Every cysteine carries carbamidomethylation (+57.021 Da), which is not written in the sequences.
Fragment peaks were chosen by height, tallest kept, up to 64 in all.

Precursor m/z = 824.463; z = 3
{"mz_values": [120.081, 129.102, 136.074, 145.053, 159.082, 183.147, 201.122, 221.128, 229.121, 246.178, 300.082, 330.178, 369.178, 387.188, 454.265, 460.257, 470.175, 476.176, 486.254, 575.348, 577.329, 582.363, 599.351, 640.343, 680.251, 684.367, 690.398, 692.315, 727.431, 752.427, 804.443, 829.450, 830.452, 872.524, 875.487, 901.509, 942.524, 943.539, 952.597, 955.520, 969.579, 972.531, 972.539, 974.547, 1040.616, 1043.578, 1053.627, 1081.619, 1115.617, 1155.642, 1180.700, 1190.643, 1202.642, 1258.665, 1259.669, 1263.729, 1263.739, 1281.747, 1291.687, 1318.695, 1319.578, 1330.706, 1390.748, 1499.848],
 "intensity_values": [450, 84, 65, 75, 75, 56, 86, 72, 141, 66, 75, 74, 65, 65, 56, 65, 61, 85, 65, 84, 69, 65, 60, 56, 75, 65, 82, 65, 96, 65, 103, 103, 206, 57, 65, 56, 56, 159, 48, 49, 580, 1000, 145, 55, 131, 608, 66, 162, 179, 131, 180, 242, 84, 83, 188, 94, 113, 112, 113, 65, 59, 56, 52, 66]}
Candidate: VETGVLKPGTVVTFAPANLTTEVK, probability 99%
Modified residues: none
Calculated monoisotopic mass: 2470.3683 Da
Explained intensity: 43%
Bond coverage: 15 of 23
From protein: Elongation factor 1-alpha (A0A1Z5LG77)
Location: 267-290
Measured neutral mass: 2470.367 Da
Peak identities:
120.081: imm. F
129.102: y1-H2O
201.122: a2
229.121: b2
246.178: y2
369.178: b4-H2O
387.188: b4
454.265: internal PGTVV
486.254: b5
577.329: y5
599.351: b6
690.398: y6
727.431: b7
804.443: y7
875.487: y8
955.520: y9-NH3
972.539: y9
1043.578: y10
1053.627: a11
1081.619: b11
1180.700: b12
1190.643: y11
1263.729: b13-H2O
1281.747: b13
1291.687: y12
1390.748: y13
1499.848: b15

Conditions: Sample organism: Ornithodoros moubata. The sample: material: saliva; time: adult. Protease used: trypsin. The peptides were measured on TripleTOF 6600.